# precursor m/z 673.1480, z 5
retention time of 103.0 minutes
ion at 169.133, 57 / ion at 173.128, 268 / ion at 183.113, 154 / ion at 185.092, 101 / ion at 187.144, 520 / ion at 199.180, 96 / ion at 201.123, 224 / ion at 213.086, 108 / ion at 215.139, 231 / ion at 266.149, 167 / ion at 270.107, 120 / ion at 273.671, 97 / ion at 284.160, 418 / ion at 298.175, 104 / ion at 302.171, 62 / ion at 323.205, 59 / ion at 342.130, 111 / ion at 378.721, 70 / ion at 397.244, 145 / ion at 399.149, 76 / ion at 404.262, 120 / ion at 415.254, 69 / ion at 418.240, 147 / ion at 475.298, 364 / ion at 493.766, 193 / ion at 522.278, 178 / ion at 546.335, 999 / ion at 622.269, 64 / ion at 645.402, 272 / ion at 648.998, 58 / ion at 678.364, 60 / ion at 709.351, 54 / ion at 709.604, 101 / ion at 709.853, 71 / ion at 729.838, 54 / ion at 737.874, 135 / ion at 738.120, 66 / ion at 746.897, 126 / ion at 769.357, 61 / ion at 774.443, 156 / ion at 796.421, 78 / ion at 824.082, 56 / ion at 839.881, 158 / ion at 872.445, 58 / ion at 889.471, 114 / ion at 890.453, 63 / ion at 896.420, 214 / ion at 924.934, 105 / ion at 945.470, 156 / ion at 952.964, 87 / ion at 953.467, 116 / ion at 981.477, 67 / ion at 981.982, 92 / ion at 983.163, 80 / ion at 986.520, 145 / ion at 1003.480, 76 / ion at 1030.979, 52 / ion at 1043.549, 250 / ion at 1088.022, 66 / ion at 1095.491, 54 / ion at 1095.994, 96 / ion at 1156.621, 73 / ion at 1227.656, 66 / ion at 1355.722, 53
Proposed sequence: VTTIIGYGSPNKADTHDVHGAALGPDEVAATRK
Confidence: 0.50
Lower-ranked matches: VTTLIGYGSPNKADTHDVHGAALGPDEVAATRK - 0.50
The I/L forms fit the peaks equally well.
Neutral mass: 3360.704 Da
Peak identities (best match):
ion at 169.133, 57 [unassigned] / ion at 173.128, 268 [a2] / ion at 183.113, 154 [b2-18] / ion at 185.092, 101 [int. SP] / ion at 187.144, 520 [int. TI-28] / ion at 199.180, 96 [unassigned] / ion at 201.123, 224 [b2] / ion at 213.086, 108 [int. PD] / ion at 215.139, 231 [int. TI] / ion at 266.149, 167 [unassigned] / ion at 270.107, 120 [int. GPD] / ion at 273.671, 97 [y5^2] / ion at 284.160, 418 [b3-18] / ion at 298.175, 104 [unassigned] / ion at 302.171, 62 [b3] / ion at 323.205, 59 [y6^2] / ion at 342.130, 111 [int. PDE] / ion at 378.721, 70 [y7-18^2] / ion at 397.244, 145 [b4-18] / ion at 399.149, 76 [int. GPDE] / ion at 404.262, 120 [y3] / ion at 415.254, 69 [b4] / ion at 418.240, 147 [unassigned] / ion at 475.298, 364 [y4] / ion at 493.766, 193 [y9^2] / ion at 522.278, 178 [y10^2] / ion at 546.335, 999 [y5] / ion at 622.269, 64 [unassigned] / ion at 645.402, 272 [y6] / ion at 648.998, 58 [y19^3] / ion at 678.364, 60 [y14^2] / ion at 709.351, 54 [unassigned] / ion at 709.604, 101 [unassigned] / ion at 709.853, 71 [unassigned] / ion at 729.838, 54 [unassigned] / ion at 737.874, 135 [unassigned] / ion at 738.120, 66 [unassigned] / ion at 746.897, 126 [y15^2] / ion at 769.357, 61 [unassigned] / ion at 774.443, 156 [y7] / ion at 796.421, 78 [y16^2] / ion at 824.082, 56 [y24^3] / ion at 839.881, 158 [unassigned] / ion at 872.445, 58 [y8-17] / ion at 889.471, 114 [y8] / ion at 890.453, 63 [unassigned] / ion at 896.420, 214 [unassigned] / ion at 924.934, 105 [unassigned] / ion at 945.470, 156 [y28^3] / ion at 952.964, 87 [unassigned] / ion at 953.467, 116 [unassigned] / ion at 981.477, 67 [unassigned] / ion at 981.982, 92 [unassigned] / ion at 983.163, 80 [y29^3] / ion at 986.520, 145 [y9] / ion at 1003.480, 76 [unassigned] / ion at 1030.979, 52 [unassigned] / ion at 1043.549, 250 [y10] / ion at 1088.022, 66 [unassigned] / ion at 1095.491, 54 [unassigned] / ion at 1095.994, 96 [unassigned] / ion at 1156.621, 73 [y11] / ion at 1227.656, 66 [y12] / ion at 1355.722, 53 [y14]

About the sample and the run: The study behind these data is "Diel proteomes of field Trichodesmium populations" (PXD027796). Sample conditions: organism: Trichodesmium; material: colonies of mixed morphology; setting: open ocean surface, subtropical Atlantic; extract: SDS protein extract, tryptic digest. Digested with trypsin. Measurements were performed with Q Exactive HF as the instrument.